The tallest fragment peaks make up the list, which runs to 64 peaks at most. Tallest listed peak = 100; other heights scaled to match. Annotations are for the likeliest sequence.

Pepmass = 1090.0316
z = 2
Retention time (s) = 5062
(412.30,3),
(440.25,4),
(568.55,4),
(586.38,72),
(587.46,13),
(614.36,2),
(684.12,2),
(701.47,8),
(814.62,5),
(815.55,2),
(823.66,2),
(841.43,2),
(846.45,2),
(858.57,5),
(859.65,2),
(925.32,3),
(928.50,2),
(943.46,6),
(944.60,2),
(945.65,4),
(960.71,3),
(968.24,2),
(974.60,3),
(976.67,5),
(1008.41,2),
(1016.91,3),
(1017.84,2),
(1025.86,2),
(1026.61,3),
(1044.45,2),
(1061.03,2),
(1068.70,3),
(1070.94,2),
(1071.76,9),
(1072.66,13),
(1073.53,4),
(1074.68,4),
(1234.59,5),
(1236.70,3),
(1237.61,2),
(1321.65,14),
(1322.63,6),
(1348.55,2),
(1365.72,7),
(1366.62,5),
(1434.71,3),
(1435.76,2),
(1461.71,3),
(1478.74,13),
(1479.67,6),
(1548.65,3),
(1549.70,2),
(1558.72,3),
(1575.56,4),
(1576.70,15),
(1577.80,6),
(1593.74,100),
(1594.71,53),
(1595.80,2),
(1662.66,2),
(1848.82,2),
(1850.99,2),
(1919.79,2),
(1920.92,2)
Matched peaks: 1593.74 b14 | 586.38 y6 | 1594.71 b14 iso1 | 1576.70 b14-17 | 1321.65 y12 | 587.46 y6 iso1 | 1478.74 b13 | 701.47 y7 | 1365.72 b12 | 1479.67 b13 iso1 | 1322.63 y12 iso1 | 943.46 y9 | 1577.80 b14-17 iso1 | 858.57 b8 | 814.62 y8 | 1234.59 y11 | 1366.62 b12 iso1 | 976.67 y18^2+ | 945.65 b9 | 568.55 y6-18 | 1236.70 b11 | 1434.71 y13 | 1548.65 y14 | 1461.71 b13-17 | 614.36 b6-17 | 1348.55 b12-17 | 1435.76 y13 iso1 | 1848.82 b17 | 944.60 y9 iso1 | 928.50 b9-17 | 859.65 b8 iso1 | 1549.70 y14 iso1 | 1237.61 b11 iso1 | 815.55 y8 iso1
Top hit: KVTGMNNLSC[Carbamidomethyl]MEIDPSAALK, 99%
Mods: carbamidomethylation on C10; Chemical formula: C90H155N25O31S3; Share of listed intensity explained: 80%; From protein: ATPase GET3 (GET3, Q12154); Position in protein: 76-95; Organism: Saccharomyces cerevisiae; Stretches of unproven order: K1-V2, T3-N6, C10-M11, P15-A17, A18-K20

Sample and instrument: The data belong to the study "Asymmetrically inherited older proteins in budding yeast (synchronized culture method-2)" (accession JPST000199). Species of origin: Saccharomyces cerevisiae. Recorded for this sample: run type: fraction series; material: daughter cells; time: one synchronized cell cycle from virgin G1 cells; fraction: 11. Protease used: trypsin. Source instrument: LTQ Orbitrap. Fragment m/z values are accurate only to about 0.5.